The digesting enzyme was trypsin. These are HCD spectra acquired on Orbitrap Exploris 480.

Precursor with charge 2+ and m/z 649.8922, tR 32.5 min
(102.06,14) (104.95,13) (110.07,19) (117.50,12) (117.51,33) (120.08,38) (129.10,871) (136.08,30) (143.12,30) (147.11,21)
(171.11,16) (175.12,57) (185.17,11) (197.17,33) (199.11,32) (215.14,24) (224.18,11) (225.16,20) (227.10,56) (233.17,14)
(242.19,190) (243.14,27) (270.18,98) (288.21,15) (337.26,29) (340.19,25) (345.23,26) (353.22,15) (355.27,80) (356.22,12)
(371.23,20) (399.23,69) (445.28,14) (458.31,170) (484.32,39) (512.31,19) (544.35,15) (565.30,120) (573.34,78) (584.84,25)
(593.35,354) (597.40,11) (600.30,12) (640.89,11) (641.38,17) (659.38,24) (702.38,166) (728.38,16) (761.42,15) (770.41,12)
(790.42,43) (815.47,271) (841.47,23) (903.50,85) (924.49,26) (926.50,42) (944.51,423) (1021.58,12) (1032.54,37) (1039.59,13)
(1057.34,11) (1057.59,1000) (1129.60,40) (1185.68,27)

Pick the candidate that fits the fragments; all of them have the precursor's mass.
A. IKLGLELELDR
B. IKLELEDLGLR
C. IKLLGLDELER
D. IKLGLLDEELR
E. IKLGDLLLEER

IKLELEDLGLR, listed as B. b and y ions with a match: 7 for A, 16 for B, 7 for C, 8 for D and 8 for E.

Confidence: very high
Interpreted peaks:
ion	m/z
imm(E)	102.06
y1	175.12
int(LE-CO)	215.14
b2-H2O	224.18
b2-NH3	225.16
b2	242.19
int(LE)	243.14
y2	288.21
b3-H2O	337.26
y3	345.23
int(KLE-H2O)	353.22
b3	355.27
int(LEL)	356.22
int(KLE)	371.23
int(DLGL)	399.23
y4	458.31
b4	484.32
y5	573.34
y10-NH3^2+	584.84
y10^2+	593.35
b5	597.40
precursor-H2O^2+	640.89
precursor-NH3^2+	641.38
y6	702.38
y7	815.47
b7	841.47
y8-H2O	926.50
y8	944.51
y9-H2O	1039.59
y9	1057.59
y10	1185.68
Probable second peptide in the scan: AVPELMDVANIK/2 at m/z 650.36, with y1 147.11, b2 171.11, y4 445.28, y5 544.35, y6 659.38, y7 790.42, y8 903.50, y9 1032.54, y10 1129.60